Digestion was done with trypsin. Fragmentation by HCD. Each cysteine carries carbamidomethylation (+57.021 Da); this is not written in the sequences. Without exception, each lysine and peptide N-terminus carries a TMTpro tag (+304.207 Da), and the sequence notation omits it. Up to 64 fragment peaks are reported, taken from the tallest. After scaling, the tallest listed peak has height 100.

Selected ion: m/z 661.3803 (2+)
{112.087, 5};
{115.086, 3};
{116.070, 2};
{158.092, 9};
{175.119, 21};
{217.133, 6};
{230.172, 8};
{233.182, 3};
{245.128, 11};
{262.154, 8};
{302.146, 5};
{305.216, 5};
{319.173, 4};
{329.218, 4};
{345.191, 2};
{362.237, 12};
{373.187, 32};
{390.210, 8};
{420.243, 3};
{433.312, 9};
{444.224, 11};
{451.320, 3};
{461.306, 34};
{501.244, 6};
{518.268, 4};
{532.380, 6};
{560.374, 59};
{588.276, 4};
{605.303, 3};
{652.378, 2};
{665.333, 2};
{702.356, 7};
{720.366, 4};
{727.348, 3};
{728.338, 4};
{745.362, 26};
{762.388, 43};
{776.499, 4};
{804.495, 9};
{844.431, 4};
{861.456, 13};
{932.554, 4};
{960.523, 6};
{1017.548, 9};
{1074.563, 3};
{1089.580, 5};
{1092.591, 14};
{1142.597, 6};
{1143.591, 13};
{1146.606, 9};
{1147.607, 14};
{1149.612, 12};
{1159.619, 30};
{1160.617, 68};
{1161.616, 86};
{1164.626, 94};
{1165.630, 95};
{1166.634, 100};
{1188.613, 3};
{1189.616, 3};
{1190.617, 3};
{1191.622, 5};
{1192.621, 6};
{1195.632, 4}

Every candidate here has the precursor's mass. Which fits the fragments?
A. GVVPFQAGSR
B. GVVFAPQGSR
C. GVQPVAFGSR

GVVPFQAGSR, candidate A. Matched b and y ion counts: 14 for A, 9 for B and 7 for C.

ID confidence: 99%
Ions assigned: {"112.087": "imm. R-NH3", "158.092": "y1-NH3", "175.119": "y1", "245.128": "y2-NH3", "262.154": "y2", "302.146": "y3-NH3", "305.216": "whole tag", "319.173": "y3", "362.237": "b1", "373.187": "y4-NH3", "390.210": "y4", "433.312": "a2", "444.224": "internal-PFQA", "461.306": "b2", "501.244": "y5-NH3", "518.268": "y5", "532.380": "a3", "560.374": "b3", "588.276": "internal-PFQAGS", "652.378": "precursor-H2O++", "665.333": "y6", "745.362": "y7-NH3", "762.388": "y7", "776.499": "a5", "804.495": "b5", "844.431": "y8-NH3", "861.456": "y8", "932.554": "b6", "960.523": "y9"}